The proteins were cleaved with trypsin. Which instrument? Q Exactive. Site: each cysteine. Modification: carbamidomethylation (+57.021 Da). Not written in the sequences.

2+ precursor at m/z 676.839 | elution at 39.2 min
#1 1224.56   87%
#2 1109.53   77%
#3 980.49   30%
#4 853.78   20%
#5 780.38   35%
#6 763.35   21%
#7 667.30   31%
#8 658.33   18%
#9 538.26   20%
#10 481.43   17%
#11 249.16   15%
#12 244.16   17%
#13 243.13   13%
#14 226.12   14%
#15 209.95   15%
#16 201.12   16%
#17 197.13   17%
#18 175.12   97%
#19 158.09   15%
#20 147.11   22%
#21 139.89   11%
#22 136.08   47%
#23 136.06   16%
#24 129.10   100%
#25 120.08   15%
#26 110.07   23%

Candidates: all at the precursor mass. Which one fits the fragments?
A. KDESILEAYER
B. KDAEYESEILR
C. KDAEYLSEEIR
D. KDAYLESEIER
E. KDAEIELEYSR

A, sequence KDESILEAYER. b and y ions with a match: 7 for A, 3 for B, 3 for C, 3 for D and 3 for E.

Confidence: 99%
Annotated peaks: 175.12 -> y1+, 1224.56 -> y10+, 1109.53 -> y9+, 136.08 -> Imm-Y, 780.38 -> y6+, 667.30 -> y5+, 980.49 -> y8+, 763.35 -> y6-NH3+, 538.26 -> y4+, 201.12 -> int. SI, 158.09 -> y1-NH3+, 226.12 -> b2-H2O+, 243.13 -> int. LE